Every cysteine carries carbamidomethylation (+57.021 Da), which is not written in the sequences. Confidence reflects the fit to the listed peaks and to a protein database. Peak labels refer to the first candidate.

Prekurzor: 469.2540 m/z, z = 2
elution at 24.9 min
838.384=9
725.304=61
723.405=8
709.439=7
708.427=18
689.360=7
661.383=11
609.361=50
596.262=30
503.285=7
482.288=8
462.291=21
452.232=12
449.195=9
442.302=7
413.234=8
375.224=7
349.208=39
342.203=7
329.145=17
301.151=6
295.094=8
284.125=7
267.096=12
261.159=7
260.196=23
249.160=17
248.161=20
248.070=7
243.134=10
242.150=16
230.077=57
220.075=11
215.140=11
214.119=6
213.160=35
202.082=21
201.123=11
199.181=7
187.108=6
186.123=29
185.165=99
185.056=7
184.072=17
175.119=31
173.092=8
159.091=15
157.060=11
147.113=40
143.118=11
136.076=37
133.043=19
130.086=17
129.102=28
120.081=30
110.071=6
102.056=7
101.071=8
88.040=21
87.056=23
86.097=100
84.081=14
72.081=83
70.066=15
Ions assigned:
m/z 86.097: imm L/I
m/z 72.081: imm V
m/z 230.077: b2
m/z 609.361: y5
m/z 147.113: y1
m/z 349.208: y3
m/z 120.081: imm F
m/z 129.102: y1-H2O
m/z 87.056: a1
m/z 202.082: a2
m/z 88.040: imm D
m/z 462.291: y4
m/z 248.161: y2
m/z 708.427: y6
m/z 329.145: b3
m/z 130.086: y1-NH3
m/z 84.081: imm K-NH3
m/z 215.140: IT internal
m/z 261.159: FI internal
m/z 301.151: a3
Interpretation: NDVFITTK
Posterior probability: 0.99
Mods: none
Elemental formula: C42H68N10O14
Precursor mass error: +1.9 ppm
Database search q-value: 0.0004
Protein match: NADP-dependent oxidoreductase domain-containing protein (PSYICH_LOCUS8963, A0A9P0GAC3)
Position in protein: 75-82
Neutral mass: 936.493 Da
Order not fixed by the main ion series: N1-D2

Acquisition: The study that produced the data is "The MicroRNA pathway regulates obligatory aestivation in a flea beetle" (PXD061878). The sample was taken from Psylliodes chrysocephalus. The sample: material: whole body, adult females (pool of 4). Proteins were subjected to digestion with trypsin. Tandem mass spectra were obtained on Q Exactive by means of HCD fragmentation.